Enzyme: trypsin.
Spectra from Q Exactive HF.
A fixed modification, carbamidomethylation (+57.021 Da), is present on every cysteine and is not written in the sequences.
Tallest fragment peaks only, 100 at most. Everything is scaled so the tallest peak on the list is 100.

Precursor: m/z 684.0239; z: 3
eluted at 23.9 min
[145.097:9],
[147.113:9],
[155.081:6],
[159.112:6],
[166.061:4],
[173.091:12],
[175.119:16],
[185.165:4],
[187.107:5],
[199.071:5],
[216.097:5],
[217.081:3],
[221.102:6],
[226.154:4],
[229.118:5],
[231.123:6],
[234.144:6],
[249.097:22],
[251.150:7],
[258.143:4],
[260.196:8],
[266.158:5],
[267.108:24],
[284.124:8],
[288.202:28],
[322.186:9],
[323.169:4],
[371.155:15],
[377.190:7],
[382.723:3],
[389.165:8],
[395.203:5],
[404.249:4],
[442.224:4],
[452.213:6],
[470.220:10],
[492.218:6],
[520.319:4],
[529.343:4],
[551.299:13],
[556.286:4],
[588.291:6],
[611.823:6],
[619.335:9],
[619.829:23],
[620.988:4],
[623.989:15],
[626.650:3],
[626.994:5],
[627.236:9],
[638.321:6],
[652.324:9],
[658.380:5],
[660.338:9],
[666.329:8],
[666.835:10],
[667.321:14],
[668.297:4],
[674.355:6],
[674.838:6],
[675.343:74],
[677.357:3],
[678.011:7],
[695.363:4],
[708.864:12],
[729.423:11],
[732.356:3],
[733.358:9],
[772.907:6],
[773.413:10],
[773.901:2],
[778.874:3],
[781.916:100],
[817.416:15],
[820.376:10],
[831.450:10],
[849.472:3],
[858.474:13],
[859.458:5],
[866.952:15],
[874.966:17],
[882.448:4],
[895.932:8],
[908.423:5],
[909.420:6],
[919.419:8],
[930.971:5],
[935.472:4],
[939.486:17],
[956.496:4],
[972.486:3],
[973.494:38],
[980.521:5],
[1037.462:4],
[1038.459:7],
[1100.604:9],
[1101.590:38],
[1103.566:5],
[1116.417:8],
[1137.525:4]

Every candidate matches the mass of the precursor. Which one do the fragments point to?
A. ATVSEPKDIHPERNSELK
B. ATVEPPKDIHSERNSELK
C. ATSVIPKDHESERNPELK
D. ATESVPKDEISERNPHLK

D: ATESVPKDEISERNPHLK. Matches (b and y ions) = 7 for A, 5 for B, 5 for C and 12 for D.

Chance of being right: 99%
Fragment matches:
a2 145.097
y1 147.113
b2-H2O 155.081
b2 173.091
y2 260.196
b3-H2O 284.124
b4-H2O 371.155
b4 389.165
b5-H2O 470.220
y10^2 611.823
y11-H2O^2 660.338
prec-H2O^3 678.011
b7-H2O 695.363
y13-H2O^2 772.907
y13-H2O^2 13C 773.413
b14^2 778.874
y13^2 781.916
y14^2 831.450
y15^2 874.966
b16^2 895.932
y16-NH3^2 930.971
y16^2 939.486
y8 980.521